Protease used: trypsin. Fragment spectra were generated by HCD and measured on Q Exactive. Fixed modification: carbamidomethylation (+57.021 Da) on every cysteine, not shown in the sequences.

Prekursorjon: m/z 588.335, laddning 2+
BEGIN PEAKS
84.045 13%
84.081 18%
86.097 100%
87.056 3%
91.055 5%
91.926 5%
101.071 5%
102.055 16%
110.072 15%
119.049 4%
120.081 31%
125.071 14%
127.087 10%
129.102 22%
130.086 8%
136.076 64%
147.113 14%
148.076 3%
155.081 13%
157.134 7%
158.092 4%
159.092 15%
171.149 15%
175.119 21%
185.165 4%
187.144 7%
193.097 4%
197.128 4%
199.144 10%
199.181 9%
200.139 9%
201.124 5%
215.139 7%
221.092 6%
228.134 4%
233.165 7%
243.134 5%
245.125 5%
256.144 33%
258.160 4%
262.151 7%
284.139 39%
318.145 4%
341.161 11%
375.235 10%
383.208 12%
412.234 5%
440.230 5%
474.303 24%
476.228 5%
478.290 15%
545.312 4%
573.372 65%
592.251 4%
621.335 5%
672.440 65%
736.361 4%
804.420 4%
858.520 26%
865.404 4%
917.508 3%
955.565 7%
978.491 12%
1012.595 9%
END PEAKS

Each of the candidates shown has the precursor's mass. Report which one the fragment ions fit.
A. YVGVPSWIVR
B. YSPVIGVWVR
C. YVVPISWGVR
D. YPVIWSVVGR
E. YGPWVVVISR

Best fit: E
The number of matched b and y ions is 2 for A, 2 for B, 2 for C, 2 for D and 12 for E.

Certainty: firm
Annotated peaks: imm L/I 86.097, y6 672.440, y5 573.372, imm Y 136.076, internal PW 284.139, internal PW-CO 256.144, y7 858.520, y4 474.303, y1 175.119, y8 2+ 478.290, internal VV-CO 171.149, imm W 159.092, internal GP 155.081, internal PWV 383.208, internal GPW 341.161, y3 375.235, internal GP-CO 127.087, internal VV 199.144, y9 1012.595, y8 955.565, y2 262.151, b2 221.092, internal IS 201.124, y2-NH3 245.125, internal GPWV 440.230, a2 193.097, b3 318.145, y1-NH3 158.092